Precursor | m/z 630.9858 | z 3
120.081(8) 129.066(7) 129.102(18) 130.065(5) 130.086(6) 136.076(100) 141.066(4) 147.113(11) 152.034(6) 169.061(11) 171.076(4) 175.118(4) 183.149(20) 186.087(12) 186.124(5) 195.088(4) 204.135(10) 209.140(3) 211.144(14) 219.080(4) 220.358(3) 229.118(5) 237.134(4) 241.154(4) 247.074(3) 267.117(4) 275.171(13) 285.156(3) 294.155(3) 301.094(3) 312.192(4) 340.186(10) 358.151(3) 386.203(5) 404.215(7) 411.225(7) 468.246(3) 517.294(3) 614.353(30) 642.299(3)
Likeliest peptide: GQYGHVIIDMYPLEAGK [99%]
Modifications: none | Formula: C86H131N21O25S | Theoretical neutral mass: 1889.9346 Da | Matched intensity: 86% | Bond coverage: 8 of 16 | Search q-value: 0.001 | Protein match: Elongation factor G (fusA, A0AAP4JDU1) | Measured neutral mass: 1889.936 Da | Order taken from the database: G1-Q2, Y3-V6, I7-Y11
Explained peaks:
136.08  imm Y
614.35  y6
183.15  int(PL-CO)
129.10  y1-H2O
211.14  int(PL)
275.17  y3
186.09  b2
147.11  y1
169.06  b2-NH3
340.19  int(PLE)
204.14  y2
404.22  y4
411.23  int(PLEA)
129.07  int(AG)
130.09  y1-NH3
186.12  y2-H2O
229.12  int(ID)
386.20  y4-H2O
219.08  int(DM-CO)
195.09  int(GH)
237.13  int(HV)
642.30  b6
294.16  int(GHV)
209.14  int(HV-CO)
247.07  int(DM)
517.29  y5
468.25  int(PLEAG)
358.15  int(YGH)

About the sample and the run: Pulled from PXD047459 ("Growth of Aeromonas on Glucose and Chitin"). The study's record names Aeromonas bestiarum and Aeromonas rivuli. Sample conditions: strain: DSM 13956; material: culture supernatant (secretome); medium: M9 minimal medium with amorphous chitin 0.5 g/L. Peptides were generated by digestion with trypsin. Spectra were acquired by HCD fragmentation; the instrument was Q Exactive HF.